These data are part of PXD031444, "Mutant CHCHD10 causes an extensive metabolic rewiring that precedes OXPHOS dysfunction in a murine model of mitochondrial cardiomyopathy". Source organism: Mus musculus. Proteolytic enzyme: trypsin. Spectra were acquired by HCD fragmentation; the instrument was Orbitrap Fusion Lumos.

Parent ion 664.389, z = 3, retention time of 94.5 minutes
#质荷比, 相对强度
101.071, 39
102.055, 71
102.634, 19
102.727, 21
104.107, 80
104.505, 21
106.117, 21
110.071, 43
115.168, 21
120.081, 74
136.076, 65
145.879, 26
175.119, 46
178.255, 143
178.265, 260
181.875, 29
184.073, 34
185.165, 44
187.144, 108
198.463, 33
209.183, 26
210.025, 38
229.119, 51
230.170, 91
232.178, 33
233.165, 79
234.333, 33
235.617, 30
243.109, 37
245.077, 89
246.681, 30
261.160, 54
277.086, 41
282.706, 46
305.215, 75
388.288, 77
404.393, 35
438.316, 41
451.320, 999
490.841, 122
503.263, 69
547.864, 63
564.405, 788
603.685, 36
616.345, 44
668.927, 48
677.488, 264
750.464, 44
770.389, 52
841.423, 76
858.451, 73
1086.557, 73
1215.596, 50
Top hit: IFQNLNGALDEVILK(+304.21) (secure)
PTMs: a TMTpro tag on K15
Elemental formula: C85[13C]7H152N20[15N]2O26
Monoisotopic mass: 1990.1424 Da
Matched intensity: 63%
Cleavages seen: 9 of 14
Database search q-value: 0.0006
Protein: Multifunctional procollagen lysine hydroxylase and glycosyltransferase LH3 (Plod3, Q9R0E1)
Protein positions: 221-235
Organism: Mus musculus
Residues the ladder does not order: I1-F2, Q3-N4, N6-A8, L9-D10
Peaks accounted for: 451.320 y1; 564.405 y2; 282.706 y2 2+; 677.488 y3; 261.160 b2; 503.263 b4; 616.345 b5; 858.451 b8; 1086.557 b10; 1215.596 b11; 770.389 b7-NH3; 841.423 b8-NH3; 233.165 a2; 229.119 internal-LD; 243.109 internal-QN; 245.077 internal-DE; 101.071 imm(Q); 102.055 imm(E); 120.081 imm(F); 305.215 tag ion